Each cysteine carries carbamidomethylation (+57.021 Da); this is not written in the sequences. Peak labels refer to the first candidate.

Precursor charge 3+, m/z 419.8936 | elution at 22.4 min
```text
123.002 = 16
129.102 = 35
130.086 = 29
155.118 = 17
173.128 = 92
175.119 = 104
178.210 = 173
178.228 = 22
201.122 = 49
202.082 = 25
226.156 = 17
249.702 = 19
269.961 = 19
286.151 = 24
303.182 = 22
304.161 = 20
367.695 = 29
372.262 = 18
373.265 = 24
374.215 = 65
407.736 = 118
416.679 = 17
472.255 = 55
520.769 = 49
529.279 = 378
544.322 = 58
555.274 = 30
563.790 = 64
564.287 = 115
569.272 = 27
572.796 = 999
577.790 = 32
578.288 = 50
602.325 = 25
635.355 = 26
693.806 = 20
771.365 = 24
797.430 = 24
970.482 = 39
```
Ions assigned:
175.119  y1
303.182  y2
374.215  y3
544.322  y5
407.736  y7^2+
472.255  y8^2+
529.279  y9^2+
572.796  y10^2+
201.122  b2
771.365  b7
286.151  y2-17
797.430  y7-17
520.769  y9-17^2+
563.790  y10-18^2+
564.287  y10-17^2+
173.128  a2
202.082  internal SN
Best match: LSNENRGIAQR (confidence 99%)
PTMs: none
Formula: C50H88N20O18
Monoisotopic mass: 1256.6585 Da
Share of listed intensity explained: 76%
Bond coverage: 9 of 10
Neutral mass: 1256.659 Da
Residues whose order the peaks leave open: N5-R6

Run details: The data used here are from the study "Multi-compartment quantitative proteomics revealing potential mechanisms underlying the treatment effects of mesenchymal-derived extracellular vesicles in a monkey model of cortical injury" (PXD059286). The material is from Macaca mulatta. Experimental condition: material: depleted plasma; health: cortical injury of primary motor cortex; time: 14 days after injury (before second infusion). Enzymatic digestion was performed using trypsin. Data were collected with HCD fragmentation on Orbitrap Fusion Lumos.